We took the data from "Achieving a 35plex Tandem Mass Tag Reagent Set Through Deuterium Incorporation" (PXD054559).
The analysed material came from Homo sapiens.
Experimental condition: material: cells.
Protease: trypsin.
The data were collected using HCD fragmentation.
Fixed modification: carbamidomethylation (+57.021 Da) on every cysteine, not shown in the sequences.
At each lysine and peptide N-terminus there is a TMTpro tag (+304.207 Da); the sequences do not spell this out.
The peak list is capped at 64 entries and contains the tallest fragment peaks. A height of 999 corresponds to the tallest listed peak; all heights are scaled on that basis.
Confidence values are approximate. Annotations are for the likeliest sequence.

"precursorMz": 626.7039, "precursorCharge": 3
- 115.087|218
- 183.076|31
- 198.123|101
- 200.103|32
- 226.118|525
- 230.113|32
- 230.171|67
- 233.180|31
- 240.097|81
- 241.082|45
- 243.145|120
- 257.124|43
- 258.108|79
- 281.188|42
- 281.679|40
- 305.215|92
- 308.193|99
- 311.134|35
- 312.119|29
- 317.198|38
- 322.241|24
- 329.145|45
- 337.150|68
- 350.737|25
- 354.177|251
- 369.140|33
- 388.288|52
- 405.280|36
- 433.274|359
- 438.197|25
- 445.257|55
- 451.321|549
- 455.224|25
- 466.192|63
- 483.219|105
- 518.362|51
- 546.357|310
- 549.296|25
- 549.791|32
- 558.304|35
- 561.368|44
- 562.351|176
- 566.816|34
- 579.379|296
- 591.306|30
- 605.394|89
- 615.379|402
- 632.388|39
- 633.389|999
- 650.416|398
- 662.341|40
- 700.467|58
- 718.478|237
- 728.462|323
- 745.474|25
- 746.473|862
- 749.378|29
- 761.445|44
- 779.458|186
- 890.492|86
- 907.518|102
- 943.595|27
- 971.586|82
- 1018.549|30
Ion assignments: y1 +K 451.321 | y2 +Q 579.379 | y3 +A 650.416 | y4 +E 779.458 | y5 +Q 907.518 | y7^2 +PQ 566.816 | b1 +Q 433.274 | b2 +L 546.357 | b3 +S 633.389 | b4 +L 746.473 | b6 +PQ 971.586 | y2-H2O 561.368 | y2-NH3 562.351 | y2-NH3^2 281.679 | y3-NH3^2 317.198 | y4-H2O 761.445 | y5-NH3 890.492 | y5-H2O^2 445.257 | y6-NH3 1018.549 | y7-NH3^2 558.304 | b3-H2O 615.379 | b4-H2O 728.462 | a1 405.280 | a2 518.362 | a3 605.394 | a4 718.478 | a6 943.595 | PQ-CO internal 198.123 | AQ internal 200.103 | PQ internal 226.118 | QE-CO internal 230.113 | QE-H2O internal 240.097 | QQ internal 257.124 | QE internal 258.108 | QEA-H2O internal 311.134 | QEA internal 329.145 | PQQ internal 354.177 | PQQE internal 483.219 | cleaved tag 305.215
Match: QLSLPQQEAQK
ID confidence: 0.99
PTMs: only the fixed ones | Chemical formula: C70[13C]14H142N18[15N]4O25 | Calculated monoisotopic mass: 1877.0868 Da | Backbone bonds with an ion: 9 of 10 | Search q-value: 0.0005 | Protein: AP-2 complex subunit alpha-1 (AP2A1, O95782) | Organism: Homo sapiens | Order not shown by the fragments: P5-Q6